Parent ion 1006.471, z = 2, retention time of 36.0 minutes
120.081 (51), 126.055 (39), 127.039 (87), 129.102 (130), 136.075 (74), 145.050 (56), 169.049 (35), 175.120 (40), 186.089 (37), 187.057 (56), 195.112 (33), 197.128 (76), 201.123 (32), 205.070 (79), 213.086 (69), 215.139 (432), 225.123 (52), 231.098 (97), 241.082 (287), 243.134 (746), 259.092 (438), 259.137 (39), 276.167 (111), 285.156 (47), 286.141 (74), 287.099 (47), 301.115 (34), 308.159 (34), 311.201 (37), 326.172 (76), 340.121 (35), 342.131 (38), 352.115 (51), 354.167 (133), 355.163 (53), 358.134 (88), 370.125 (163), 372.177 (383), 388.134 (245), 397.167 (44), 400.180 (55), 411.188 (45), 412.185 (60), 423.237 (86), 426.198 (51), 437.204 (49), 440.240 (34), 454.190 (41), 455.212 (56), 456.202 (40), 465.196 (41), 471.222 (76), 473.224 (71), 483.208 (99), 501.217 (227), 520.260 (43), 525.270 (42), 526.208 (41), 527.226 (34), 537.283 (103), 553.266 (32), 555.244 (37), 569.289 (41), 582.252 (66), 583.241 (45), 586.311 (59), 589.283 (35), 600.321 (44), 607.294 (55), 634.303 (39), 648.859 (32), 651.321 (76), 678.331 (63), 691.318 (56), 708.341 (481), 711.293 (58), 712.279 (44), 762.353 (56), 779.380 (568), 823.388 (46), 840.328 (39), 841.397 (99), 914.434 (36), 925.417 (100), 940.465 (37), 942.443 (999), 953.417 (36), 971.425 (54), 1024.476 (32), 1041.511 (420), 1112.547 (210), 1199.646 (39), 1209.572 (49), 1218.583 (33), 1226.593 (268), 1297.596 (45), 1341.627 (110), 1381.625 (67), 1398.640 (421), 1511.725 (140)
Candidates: {"IEEELGDNAVYAGNNFRT": "99%"}
Modified residues: none
Matched intensity: 75%
Protein: Enolase (ENO, Q9HDT3)
Fragment annotation: y2 (276.17); y3 (423.24); y4 (537.28); y5 (651.32); y6 (708.34); y7 (779.38); y8 (942.44); y9 (1041.51); y10 (1112.55); y11 (1226.59); y12 (1341.63); y13 (1398.64); y14 (1511.73); b2 (243.13); b3 (372.18); b4 (501.22); b9 (971.43); y2-NH3 (259.14); y6-NH3 (691.32); y7-NH3 (762.35); y8-NH3 (925.42); y9-NH3 (1024.48); y11-NH3 (1209.57); y13-NH3 (1381.63); b2-H2O (225.12); b3-H2O (354.17); b4-H2O (483.21); b9-H2O (953.42); a2 (215.14); a4 (473.22); int NA (186.09); int EE-CO (231.10); int EE-H2O (241.08); int EE (259.09); int NAV (285.16); int LGD (286.14); int GDN (287.10); int DNA (301.12); int GDNA (358.13); int EEE-H2O (370.13); int EEE (388.13); int LGDN (400.18); F immonium (120.08); Y immonium (136.08)

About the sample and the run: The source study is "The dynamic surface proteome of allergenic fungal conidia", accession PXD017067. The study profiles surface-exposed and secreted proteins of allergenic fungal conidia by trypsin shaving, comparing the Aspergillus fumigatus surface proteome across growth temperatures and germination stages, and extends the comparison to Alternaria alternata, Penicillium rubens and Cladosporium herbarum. Live conidia washed in ammonium bicarbonate, shaved with trypsin for 5 min, filtered and dried; secreted proteins purified by C4 SPE and digested. Nano-RSLC C18 reversed-phase, Q Exactive Plus/HF, positive mode, Top10 DDA with HCD. Conditions of this sample: organism: Alternaria alternata; material: resting conidia. Digestion of the proteins employed trypsin.